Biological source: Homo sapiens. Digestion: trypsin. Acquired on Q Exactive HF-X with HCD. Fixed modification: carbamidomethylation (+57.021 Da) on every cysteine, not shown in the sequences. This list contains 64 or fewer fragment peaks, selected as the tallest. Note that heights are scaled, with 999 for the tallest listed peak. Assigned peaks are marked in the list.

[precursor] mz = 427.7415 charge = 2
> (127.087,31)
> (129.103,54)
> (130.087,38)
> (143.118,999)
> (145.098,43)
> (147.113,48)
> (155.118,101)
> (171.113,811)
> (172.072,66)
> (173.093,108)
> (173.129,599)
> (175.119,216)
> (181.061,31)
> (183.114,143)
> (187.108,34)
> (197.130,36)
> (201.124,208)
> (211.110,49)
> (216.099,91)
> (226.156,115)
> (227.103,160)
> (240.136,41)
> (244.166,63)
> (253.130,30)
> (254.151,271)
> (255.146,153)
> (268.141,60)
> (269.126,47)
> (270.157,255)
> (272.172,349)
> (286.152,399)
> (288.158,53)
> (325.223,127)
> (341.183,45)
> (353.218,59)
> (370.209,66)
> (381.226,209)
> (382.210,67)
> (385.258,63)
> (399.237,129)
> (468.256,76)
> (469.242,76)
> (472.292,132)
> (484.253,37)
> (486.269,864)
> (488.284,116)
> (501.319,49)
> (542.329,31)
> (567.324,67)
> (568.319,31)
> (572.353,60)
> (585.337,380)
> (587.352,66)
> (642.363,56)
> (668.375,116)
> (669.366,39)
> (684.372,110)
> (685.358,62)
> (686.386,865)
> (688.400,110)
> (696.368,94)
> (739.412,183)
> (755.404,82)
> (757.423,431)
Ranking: unassigned
Measured neutral mass: 853.468 Da